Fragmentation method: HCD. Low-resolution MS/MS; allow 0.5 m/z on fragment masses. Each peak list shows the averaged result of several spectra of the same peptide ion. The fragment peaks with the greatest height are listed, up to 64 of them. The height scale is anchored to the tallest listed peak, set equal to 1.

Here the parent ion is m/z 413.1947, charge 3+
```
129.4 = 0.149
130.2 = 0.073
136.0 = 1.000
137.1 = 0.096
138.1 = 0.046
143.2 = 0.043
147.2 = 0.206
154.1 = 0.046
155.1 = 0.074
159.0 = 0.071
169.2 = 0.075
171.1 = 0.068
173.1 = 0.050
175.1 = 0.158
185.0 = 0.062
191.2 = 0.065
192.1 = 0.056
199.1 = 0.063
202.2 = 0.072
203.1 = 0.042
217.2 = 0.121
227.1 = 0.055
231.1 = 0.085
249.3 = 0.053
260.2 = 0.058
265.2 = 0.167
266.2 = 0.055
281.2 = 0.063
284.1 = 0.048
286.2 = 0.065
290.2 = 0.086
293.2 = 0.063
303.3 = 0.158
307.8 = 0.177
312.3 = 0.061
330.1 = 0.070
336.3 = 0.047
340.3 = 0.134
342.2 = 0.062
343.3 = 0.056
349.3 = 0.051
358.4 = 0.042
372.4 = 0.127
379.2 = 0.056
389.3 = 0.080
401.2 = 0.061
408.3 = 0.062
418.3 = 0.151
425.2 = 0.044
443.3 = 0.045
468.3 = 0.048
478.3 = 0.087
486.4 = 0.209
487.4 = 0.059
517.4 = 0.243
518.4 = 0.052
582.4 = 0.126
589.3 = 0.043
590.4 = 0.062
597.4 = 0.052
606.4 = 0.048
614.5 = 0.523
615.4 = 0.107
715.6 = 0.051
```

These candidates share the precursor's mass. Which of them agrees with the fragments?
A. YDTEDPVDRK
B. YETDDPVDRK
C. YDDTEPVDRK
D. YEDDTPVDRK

D

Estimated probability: 0.99
Marked peaks: immonium Y = 136.0 | y5 = 614.5 | y4 = 517.4 | y1 = 147.2 | y5²⁺ = 307.8 | a2 = 265.2 | y2 = 303.3 | y3 = 418.3 | y5 iso1 = 615.4 | b2 = 293.2 | b3 = 408.3 | y4 iso1 = 518.4 | y6²⁺ = 358.4